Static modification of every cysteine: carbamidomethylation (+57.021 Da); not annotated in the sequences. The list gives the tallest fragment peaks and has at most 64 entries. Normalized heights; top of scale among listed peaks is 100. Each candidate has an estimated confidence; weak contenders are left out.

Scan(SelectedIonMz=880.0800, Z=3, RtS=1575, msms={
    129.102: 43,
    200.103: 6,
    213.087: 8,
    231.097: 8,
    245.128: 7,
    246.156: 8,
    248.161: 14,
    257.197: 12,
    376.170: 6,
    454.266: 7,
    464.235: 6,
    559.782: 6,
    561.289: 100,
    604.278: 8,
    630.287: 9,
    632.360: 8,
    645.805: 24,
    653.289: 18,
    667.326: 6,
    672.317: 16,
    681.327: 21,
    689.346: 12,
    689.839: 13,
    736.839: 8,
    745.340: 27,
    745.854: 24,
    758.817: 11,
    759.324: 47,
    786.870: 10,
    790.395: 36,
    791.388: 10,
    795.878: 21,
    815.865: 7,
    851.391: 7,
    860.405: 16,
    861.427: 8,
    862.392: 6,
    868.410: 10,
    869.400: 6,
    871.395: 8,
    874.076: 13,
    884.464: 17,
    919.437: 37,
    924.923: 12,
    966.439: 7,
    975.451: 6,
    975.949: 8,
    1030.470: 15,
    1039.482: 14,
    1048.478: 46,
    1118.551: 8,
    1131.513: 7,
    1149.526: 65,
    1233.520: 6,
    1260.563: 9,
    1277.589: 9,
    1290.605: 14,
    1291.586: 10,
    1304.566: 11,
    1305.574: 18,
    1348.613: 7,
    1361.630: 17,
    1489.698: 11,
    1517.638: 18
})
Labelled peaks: y_2 +TK (248.161) | y_4 +SE (464.235) | y_5 +P (561.289) | y_6 +Q (689.346) | y_7 +T (790.395) | y_8 +E (919.437) | y_9 +E (1048.478) | y_10 +T (1149.526) | y_11 +Q (1277.589) | y_12 +A (1348.613) | b_2 +KK (257.197) | b_2^2+ (129.102) | b_5 +PFM (632.360) | b_9 (1118.551) | b_9^2+ (559.782) | b_11 +GD (1290.605) | b_11^2+ (645.805) | b_12 +A (1361.630) | b_12^2+ (681.327) | b_13 +Q (1489.698) | b_14^2+ +T (795.878) | b_15^2+ +E (860.405) | b_16^2+ +E (924.923) | b_17^2+ +T (975.451) | b_18^2+ +Q (1039.482) | b_20^2+ +PS (1131.513) | y_6-NH3 (672.317) | y_9-H2O (1030.470) | y_11-NH3 (1260.563) | y_11-H2O^2+ (630.287) | b_13-NH3^2+ (736.839) | b_14-H2O^2+ (786.870) | b_15-H2O^2+ (851.391) | b_17-H2O^2+ (966.439) | precursor-H2O^3+ (874.076) | internal AQ (200.103) | internal TE-H2O (213.087) | internal TE (231.097) | internal PF (245.128) | internal PFM (376.170) | internal PFMLD (604.278) | b_17^2+ isotope (975.949)
First choice: KKPFMLDEEGDAQTEETQPSETK 99%
Precursor mass error: +2.5 ppm
Bond coverage: 14 of 22
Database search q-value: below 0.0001
Protein match: Eukaryotic translation initiation factor 2 subunit 2 (Eif2s2, Q99L45)
Position in protein: 20-42
Neutral mass: 2637.218 Da

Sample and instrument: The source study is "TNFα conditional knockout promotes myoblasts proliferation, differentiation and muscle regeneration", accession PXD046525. Material from Mus musculus was analysed. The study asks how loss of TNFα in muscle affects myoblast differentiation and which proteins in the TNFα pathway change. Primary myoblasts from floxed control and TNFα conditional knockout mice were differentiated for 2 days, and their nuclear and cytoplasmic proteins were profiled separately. Enzyme used for proteolysis: trypsin. MS/MS on Orbitrap Exploris 480, fragmentation by HCD.